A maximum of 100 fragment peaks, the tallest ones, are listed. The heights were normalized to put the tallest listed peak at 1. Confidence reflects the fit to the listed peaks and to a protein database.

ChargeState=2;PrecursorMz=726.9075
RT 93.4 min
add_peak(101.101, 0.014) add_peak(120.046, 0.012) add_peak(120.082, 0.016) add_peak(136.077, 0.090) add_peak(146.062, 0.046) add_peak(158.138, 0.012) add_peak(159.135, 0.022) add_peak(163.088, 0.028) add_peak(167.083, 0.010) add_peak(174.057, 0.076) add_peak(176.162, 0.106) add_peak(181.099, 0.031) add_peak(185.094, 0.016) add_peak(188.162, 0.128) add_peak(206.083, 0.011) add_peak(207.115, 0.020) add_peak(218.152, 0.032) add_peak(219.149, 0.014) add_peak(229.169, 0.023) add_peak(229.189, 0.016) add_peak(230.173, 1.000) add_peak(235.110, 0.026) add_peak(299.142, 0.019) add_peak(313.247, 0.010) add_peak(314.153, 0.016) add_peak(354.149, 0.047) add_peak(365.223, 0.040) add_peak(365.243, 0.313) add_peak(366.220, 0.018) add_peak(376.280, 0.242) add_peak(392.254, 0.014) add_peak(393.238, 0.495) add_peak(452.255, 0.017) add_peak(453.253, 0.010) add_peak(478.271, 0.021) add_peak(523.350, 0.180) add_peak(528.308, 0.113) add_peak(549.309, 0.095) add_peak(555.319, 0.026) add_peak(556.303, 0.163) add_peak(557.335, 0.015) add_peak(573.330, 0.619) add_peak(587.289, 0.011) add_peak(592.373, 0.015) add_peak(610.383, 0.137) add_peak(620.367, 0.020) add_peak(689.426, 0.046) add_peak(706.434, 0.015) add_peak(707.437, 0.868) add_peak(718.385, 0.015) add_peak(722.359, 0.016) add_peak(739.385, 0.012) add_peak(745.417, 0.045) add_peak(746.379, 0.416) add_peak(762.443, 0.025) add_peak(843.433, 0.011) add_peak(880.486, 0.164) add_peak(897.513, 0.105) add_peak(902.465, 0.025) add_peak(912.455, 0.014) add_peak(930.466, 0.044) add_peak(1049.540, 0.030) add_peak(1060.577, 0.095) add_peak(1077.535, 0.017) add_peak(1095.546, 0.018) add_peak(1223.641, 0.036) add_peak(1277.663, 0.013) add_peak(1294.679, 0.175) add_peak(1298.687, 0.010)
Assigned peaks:
y1	376.280
y2	523.350
y3	610.383
y4	707.437
y5	897.513
y6	1060.577
b1	393.238
b2	556.303
b3	746.379
b4	843.433
b5	930.466
b6	1077.535
y3-H2O	592.373
y4-H2O	689.426
y5-NH3	880.486
b5-H2O	912.455
a1	365.243
a2	528.308
a5	902.465
a6	1049.540
PS-H2O internal	167.083
PS internal	185.094
SF-CO internal	207.115
SF internal	235.110
YW(kyn) internal	354.149
immonium F	120.082
immonium Y	136.077
intact tag	230.173
Candidate sequences: {"(tmt)-YYW(kyn)PSFK(tmt)": 0.90}
Mods: a TMT 6/10/11-plex tag on the N-terminus, oxidation to kynurenine on W3 and a TMT 6/10/11-plex tag on K7; Chemical formula: C67[13C]8H103N11[15N]2O16; Calculated mass: 1451.7855 Da; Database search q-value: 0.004; Source protein: Uroporphyrinogen decarboxylase (URO-D) domain-containing protein (Dhaf_0721, B8FVZ9); Protein's organism: Desulfitobacterium hafniense; Observed mass: 1451.800 Da

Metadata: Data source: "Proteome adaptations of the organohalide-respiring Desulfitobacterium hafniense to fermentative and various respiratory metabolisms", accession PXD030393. The sample comes from Desulfitobacterium hafniense DCB-2. Conditions of this sample: strain: DCB-2; material: cells; extract: OFF-Gel peptide fraction; fraction: 12. Cleavage enzyme: trypsin. Tandem mass spectra were obtained on Orbitrap Fusion Lumos by means of HCD fragmentation.